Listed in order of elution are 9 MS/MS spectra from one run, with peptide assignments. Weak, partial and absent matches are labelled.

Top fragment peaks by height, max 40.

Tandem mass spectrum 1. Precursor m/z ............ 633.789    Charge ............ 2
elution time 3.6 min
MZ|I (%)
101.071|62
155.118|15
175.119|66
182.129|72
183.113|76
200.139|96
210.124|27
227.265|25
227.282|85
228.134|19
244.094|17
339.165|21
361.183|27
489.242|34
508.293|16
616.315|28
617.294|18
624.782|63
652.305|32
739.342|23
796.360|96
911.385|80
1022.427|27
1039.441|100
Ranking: {"QVQDGSYQGER": "high"}
Peak assignments: 175.12: y1 +R; 361.18: y3 +GE; 489.24: y4 +Q; 652.31: y5 +Y; 739.34: y6 +S; 796.36: y7 +G; 911.39: y8 +D; 1039.44: y9 +Q; 228.13: b2 +QV; 1022.43: y9-NH3; 210.12: b2-H2O; 339.17: b3-NH3; 101.07: a1; 200.14: a2; 624.78: prec-H2O(2+); 244.09: internal QD

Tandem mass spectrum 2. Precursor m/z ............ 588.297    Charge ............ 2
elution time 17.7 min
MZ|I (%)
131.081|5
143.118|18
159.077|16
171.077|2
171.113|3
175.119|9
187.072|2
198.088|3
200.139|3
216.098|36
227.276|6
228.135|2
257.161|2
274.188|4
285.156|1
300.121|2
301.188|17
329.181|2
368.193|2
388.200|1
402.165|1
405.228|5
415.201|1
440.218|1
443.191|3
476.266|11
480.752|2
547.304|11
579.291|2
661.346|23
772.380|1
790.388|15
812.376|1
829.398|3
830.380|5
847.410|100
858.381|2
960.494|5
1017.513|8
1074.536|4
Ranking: {"ASGLTVDELDR": "fairly high"}
Peak assignments: 175.12: y1 +R; 847.41: y7; 960.49: y8 +L; 480.75: y8(2+); 1017.51: y9 +G; 159.08: b2 +AS; 216.10: b3 +G; 329.18: b4 +L; 829.40: y7-H2O; 830.38: y7-NH3; 415.20: y7-H2O(2+); 198.09: b3-H2O; 131.08: a2; 301.19: a4; 579.29: prec-H2O(2+); 143.12: internal GL-CO; 171.11: internal GL

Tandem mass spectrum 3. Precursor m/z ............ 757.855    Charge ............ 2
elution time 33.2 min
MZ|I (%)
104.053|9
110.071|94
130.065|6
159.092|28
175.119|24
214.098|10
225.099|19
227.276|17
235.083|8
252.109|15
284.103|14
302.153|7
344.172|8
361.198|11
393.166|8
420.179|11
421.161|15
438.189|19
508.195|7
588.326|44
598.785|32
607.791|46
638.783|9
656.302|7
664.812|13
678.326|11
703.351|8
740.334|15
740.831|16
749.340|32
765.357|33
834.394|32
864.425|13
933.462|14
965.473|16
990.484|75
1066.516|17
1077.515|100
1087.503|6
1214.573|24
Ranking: {"LGMM[+15.9949]TTVSGVEMSR": "high"}
Peak assignments: 175.12: y1 +R; 678.33: y6; 765.36: y7 +S; 864.43: y8 +V; 965.47: y9 +T; 1066.52: y10 +T; 302.15: b3 +LGM; 749.34: prec-NH3(2+); 104.05: imm. M

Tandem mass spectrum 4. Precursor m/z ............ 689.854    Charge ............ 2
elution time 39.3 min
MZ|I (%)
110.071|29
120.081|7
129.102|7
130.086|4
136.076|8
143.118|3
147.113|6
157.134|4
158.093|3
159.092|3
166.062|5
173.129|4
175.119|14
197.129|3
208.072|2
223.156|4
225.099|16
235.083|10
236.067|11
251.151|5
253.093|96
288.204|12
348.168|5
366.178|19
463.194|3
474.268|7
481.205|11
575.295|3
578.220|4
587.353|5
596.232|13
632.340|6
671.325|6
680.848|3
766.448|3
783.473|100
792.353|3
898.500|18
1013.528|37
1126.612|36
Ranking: {"DHLDDPVIGELR": "high"}
Peak assignments: 175.12: y1 +R; 288.20: y2 +L; 474.27: y4 +GE; 587.35: y5 +I; 783.47: y7 +PV; 898.50: y8 +D; 1013.53: y9 +D; 1126.61: y10 +L; 632.34: y11(2+) +H; 253.09: b2 +DH; 366.18: b3 +L; 481.21: b4 +D; 596.23: b5 +D; 792.35: b7 +PV; 158.09: y1-NH3; 766.45: y7-NH3; 235.08: b2-H2O; 348.17: b3-H2O; 463.19: b4-H2O; 578.22: b5-H2O; 225.10: a2; 680.85: prec-H2O(2+); 197.13: internal PV; 223.16: internal HL-CO; 251.15: internal HL; 110.07: imm. H

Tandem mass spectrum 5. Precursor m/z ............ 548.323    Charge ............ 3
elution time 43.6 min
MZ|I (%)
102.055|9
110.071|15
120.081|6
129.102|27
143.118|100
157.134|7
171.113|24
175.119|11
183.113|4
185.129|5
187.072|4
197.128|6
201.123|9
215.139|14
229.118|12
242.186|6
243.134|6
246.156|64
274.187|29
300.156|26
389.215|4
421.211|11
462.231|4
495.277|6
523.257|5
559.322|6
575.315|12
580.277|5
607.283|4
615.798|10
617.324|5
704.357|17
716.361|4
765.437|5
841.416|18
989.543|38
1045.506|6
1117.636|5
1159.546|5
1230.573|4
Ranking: {"IDAIIKPFKLDDVR": "high"}
Peak assignments: 175.12: y1 +R; 274.19: y2 +V; 389.22: y3 +D; 617.32: y5 +LD; 989.54: y8 +PFK; 495.28: y8(2+); 1117.64: y9 +K; 559.32: y9(2+); 765.44: y13(2+); 229.12: b2 +ID; 300.16: b3 +A; 201.12: a2; 716.36: internal PFKLDD; 120.08: imm. F
Probable co-eluting peptide: GIELANGFHELTDAR (3+), giving 171.11: b2; 246.16: y2; 462.23: y4; 575.32: y5; 704.36: y6; 841.42: y7; 1045.51: y9; 1159.55: y10

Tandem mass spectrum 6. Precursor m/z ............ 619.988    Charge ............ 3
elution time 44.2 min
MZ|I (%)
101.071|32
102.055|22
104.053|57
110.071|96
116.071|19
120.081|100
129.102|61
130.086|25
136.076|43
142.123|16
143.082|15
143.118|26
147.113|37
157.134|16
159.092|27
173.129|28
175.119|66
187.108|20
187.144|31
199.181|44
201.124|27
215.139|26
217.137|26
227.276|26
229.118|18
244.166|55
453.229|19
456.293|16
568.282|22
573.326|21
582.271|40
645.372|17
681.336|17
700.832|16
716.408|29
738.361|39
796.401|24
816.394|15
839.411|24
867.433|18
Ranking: {"LLDVQSFDSHAAQSLAR": "fairly high", "GREPQLDAMLEHYGIK picked at isotope +1": "very low"}
Peak assignments, assuming the first: 175.12: y1 +R; 645.37: y6; 716.41: y7 +A; 816.39: y15(2+); 700.83: y13-NH3(2+); 199.18: a2; 101.07: imm. Q; 110.07: imm. H; 120.08: imm. F

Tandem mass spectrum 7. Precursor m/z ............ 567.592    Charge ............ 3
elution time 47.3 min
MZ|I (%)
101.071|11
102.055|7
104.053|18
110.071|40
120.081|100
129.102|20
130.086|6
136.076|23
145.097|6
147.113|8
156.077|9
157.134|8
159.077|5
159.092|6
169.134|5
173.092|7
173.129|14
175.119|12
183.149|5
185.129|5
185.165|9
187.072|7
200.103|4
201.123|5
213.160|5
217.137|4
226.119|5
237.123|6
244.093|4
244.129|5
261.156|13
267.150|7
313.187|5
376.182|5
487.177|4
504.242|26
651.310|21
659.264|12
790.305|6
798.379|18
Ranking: {"TAAQDGDMIFFGADNK": "high"}
Peak assignments: 147.11: y1 +K; 261.16: y2 +N; 376.18: y3 +D; 504.24: y5 +GA; 651.31: y6 +F; 798.38: y7 +F; 173.09: b2 +TA; 244.13: b3 +A; 659.26: b7; 790.31: b8 +M; 129.10: y1-H2O; 130.09: y1-NH3; 226.12: b3-H2O; 145.10: a2; 159.08: internal AD-CO; 187.07: internal AD; 200.10: internal AQ; 244.09: internal QD; 101.07: imm. Q; 104.05: imm. M; 120.08: imm. F

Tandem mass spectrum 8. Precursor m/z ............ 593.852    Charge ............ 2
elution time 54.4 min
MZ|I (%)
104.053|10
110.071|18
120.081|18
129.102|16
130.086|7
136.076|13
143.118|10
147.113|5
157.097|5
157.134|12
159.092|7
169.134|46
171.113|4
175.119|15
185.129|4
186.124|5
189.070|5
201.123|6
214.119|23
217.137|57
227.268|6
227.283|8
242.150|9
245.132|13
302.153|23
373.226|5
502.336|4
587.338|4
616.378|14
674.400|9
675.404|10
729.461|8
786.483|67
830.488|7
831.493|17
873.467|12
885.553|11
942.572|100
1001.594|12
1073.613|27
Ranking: {"IMGVGLNTILR": "low", "LMGVGLNTILR": "low"}
Peak assignments, assuming the first: 175.12: y1 +R; 502.34: y4 +TIL; 616.38: y5 +N; 729.46: y6 +L; 786.48: y7 +G; 885.55: y8 +V; 942.57: y9 +G; 1073.61: y10 +M; 245.13: b2 +IM; 302.15: b3 +G; 217.14: a2; 129.10: internal GV-CO; 143.12: internal GL-CO; 157.10: internal GV; 171.11: internal GL; 189.07: internal MG; 214.12: internal GVG; 104.05: imm. M

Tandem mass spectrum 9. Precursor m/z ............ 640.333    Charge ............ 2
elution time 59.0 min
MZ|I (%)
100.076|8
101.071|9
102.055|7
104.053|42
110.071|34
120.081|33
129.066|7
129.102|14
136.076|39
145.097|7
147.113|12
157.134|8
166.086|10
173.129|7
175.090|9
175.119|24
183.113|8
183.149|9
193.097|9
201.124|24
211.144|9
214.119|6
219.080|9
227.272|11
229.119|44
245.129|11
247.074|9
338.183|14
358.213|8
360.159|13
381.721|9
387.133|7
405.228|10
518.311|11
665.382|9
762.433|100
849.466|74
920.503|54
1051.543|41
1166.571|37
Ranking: {"IDMASPFIVMR": "high"}
Peak assignments: 175.12: y1 +R; 405.23: y3 +VM; 518.31: y4 +I; 665.38: y5 +F; 762.43: y6 +P; 381.72: y6(2+); 849.47: y7 +S; 920.50: y8 +A; 1051.54: y9 +M; 1166.57: y10 +D; 229.12: b2 +ID; 360.16: b3 +M; 201.12: a2; 219.08: internal DM-CO; 245.13: internal PF; 247.07: internal DM; 358.21: internal PFI; 104.05: imm. M; 120.08: imm. F

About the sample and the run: Cleaved with trypsin. The data were collected using HCD fragmentation.